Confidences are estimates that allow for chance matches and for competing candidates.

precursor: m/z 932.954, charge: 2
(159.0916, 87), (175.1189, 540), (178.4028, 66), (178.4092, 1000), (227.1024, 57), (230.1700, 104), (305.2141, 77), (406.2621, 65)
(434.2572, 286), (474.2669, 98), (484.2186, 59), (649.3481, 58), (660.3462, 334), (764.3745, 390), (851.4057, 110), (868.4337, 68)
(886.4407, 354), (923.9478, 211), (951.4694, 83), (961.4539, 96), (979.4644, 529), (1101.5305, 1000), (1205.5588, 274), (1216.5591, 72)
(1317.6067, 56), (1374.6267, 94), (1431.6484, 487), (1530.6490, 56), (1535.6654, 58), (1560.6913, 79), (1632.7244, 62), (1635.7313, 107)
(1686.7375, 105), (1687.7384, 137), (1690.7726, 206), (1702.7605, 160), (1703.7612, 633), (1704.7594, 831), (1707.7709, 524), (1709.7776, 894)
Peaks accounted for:
175.12  y1+ +R
474.27  y4+ +ALD
660.35  y5+ +W
886.44  y7+ +PE
1101.53  y9+ +SQ
1216.56  y10+ +D
1317.61  y11+ +T
1374.63  y12+ +G
1431.65  y13+ +G
434.26  b1+ +(+304.21)-E
649.35  b4+ +GGT
764.37  b5+ +D
851.41  b6+ +S
979.46  b7+ +Q
1205.56  b9+ +PE
1690.77  b13+
868.43  y7-H2O+
961.45  b7-H2O+
406.26  a1+
951.47  a7+
923.95  prec-H2O++
227.10  PE internal
484.22  PEWA internal
159.09  imm. W
305.21  tag ion
Top hit: (+304.21)-EGGTDSQPEWALDR
Reliability: high
Modified residues: a TMTpro tag on the N-terminus
Calculated mass: 1863.8924 Da
Matched intensity: 54%
From protein: Transmembrane prolyl 4-hydroxylase (P4HTM, Q9NXG6)
Protein positions: 480-493
Organism: Homo sapiens
Observed mass: 1863.893 Da
Residues whose order the peaks leave open: P8-E9, A11-D13

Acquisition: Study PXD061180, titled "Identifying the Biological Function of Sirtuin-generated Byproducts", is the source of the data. The biological material was derived from Homo sapiens. Sample conditions: strain: HCT116; material: cell lysate; extract: soluble fraction after 48-58 °C heat gradient; multiplexed treatments: water control, O-acetyl-ADP-ribose, ADP-ribose, nicotinamide, NAD, AMP (1 mM each). Proteolysis: trypsin. Note that the data were acquired on Orbitrap Fusion Lumos with HCD fragmentation.